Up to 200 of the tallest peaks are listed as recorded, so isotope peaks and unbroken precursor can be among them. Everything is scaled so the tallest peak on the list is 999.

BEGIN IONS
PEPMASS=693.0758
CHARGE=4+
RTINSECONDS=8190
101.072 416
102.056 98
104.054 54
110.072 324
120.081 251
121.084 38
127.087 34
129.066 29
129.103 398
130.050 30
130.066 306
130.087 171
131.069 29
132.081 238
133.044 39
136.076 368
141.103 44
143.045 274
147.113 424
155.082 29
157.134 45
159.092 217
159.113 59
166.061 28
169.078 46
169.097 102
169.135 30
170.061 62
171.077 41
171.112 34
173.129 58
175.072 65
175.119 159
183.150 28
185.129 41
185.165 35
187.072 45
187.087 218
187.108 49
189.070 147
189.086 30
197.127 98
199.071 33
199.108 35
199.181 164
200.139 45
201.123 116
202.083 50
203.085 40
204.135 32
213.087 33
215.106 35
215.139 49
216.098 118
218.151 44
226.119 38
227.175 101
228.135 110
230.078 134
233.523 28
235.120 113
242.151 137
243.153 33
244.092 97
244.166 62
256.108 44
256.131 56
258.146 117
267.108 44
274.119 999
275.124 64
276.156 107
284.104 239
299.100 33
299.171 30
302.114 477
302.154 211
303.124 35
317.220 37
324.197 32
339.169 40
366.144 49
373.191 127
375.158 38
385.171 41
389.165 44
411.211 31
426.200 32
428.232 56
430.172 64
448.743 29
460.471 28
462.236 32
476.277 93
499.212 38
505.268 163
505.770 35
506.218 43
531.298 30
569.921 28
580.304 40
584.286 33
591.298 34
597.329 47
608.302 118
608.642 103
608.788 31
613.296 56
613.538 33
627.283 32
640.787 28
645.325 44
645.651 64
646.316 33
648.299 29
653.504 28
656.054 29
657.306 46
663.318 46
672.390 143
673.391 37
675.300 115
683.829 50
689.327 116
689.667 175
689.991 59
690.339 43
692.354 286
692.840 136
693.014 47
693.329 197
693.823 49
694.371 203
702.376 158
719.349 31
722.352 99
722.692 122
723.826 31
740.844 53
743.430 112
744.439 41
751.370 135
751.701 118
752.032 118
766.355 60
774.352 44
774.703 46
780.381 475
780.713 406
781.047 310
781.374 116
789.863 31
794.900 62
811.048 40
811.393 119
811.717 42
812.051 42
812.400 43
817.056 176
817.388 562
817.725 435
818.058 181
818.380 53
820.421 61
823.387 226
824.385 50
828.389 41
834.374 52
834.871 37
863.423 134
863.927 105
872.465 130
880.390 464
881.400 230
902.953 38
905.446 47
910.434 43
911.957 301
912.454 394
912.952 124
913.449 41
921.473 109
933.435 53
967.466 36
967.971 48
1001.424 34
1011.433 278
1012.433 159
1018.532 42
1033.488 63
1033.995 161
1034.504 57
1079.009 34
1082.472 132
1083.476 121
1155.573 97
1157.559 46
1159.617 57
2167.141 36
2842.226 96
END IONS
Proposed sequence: DWQSSVDQPHSYVTEHEAPVSLEK as its M+1 isotope [0.60]; else DWQSSVDQ[+0.9840]PHSYVTEHEAPVSLEK [0.30]; else another sequence or form [0.10]
Protein match: Transmembrane protein 102 (TMEM102, Q8N9M5)
Position in protein: 185-208
Observed mass: 2768.274 Da (M+1 peak)
Ion assignments (top candidate): immonium Q 101.07; immonium E 102.06; immonium H 110.07; y1-H2O 129.10; y2-NH3++ 130.07; y1-NH3 130.09; immonium Y 136.08; AP-CO internal 141.10; y1 147.11; immonium W 159.09; SV-CO internal 159.11; AP internal 169.10; PV-CO internal 169.14; VT-CO internal 173.13; SS internal 175.07; SV internal 187.11; PV internal 197.13; VT internal 201.12; QS internal 216.10; QP internal 226.12; PH internal 235.12; DQ internal 244.09; y2-H2O 258.15; EH internal 267.11; a2 274.12; a2 isotope 275.12; y2 276.16; b2-H2O 284.10; b2 302.11; SSVD internal 389.17; y8-NH3++ 428.23; b3 430.17; y4 476.28; y9++ 505.27; y9++ isotope 505.77; PHSYV internal 584.29; y16+++ 608.30; y6 672.39; y6 isotope 673.39; y18+++ 689.33; y18+++ isotope 689.67; y19+++ 722.35; y19+++ isotope 722.69; y7 743.43; y7 isotope 744.44; y13++ 751.37; y21+++ 780.38; y21+++ isotope 780.71; y21+++ 2nd isotope 781.05; y14++ 794.90; y15++ 863.42; y15++ isotope 863.93; y8 872.47; b15++ 880.39; y16-H2O++ 902.95; y16++ 911.96; y16++ isotope 912.45; y16++ 2nd isotope 912.95; y16++ 3rd isotope 913.45; y17-NH3++ 967.47; y17-NH3++ isotope 967.97; y18++ 1033.49; y18++ isotope 1034.00; y18++ 2nd isotope 1034.50

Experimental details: Organism(s): Homo sapiens. Sample conditions: material: cell line; strain: IGROV1CP. For digestion, trypsin was used. MS/MS fragmentation: HCD.